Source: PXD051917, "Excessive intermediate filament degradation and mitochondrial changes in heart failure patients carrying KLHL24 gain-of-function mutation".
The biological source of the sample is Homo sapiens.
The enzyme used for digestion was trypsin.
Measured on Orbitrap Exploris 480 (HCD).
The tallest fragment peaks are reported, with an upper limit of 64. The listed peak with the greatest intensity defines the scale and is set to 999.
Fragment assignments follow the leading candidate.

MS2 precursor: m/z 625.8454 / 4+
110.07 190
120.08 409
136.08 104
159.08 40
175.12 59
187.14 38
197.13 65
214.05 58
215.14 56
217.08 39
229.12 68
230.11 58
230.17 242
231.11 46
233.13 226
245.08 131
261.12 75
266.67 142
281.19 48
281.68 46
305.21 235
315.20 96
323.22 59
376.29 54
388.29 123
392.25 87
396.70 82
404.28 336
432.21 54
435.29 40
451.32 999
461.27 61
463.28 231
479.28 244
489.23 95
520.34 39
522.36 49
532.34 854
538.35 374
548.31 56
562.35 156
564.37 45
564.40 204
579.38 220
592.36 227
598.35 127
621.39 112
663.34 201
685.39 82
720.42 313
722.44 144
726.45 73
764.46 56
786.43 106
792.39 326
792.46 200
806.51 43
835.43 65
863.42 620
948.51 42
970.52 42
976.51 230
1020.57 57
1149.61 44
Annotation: 230.11 is TGA internal, 305.21 is cleaved tag, 392.25 is b1, 451.32 is y1, 461.27 is b2-H2O, 479.28 is b2, 564.37 is a3, 564.40 is y2, 592.36 is b3, 663.34 is y8^2, 720.42 is b4, 806.51 is y4
Suggested sequence: [TMTpro]-SSIQITGALEDQM[Oxidation]NQLK[TMTpro], confident
Mods: a TMTpro tag on the N-terminus, oxidation on M13 and a TMTpro tag on K17
Chemical formula: C94[13C]14H184N24[15N]4O36S
Monoisotopic mass: 2499.3500 Da
Protein match: Alpha-actinin-2 (ACTN2, P35609)
Position in protein: 663-679
Species: Homo sapiens
Another precursor seems to contribute: [TMTpro]-GWDEALLTM[Oxidation]SK[TMTpro] [z=3] - 538.35 is y2, 548.31 is b2, 685.39 is y3, 786.43 is y4, 792.39 is b4, 863.42 is b5, 976.51 is b6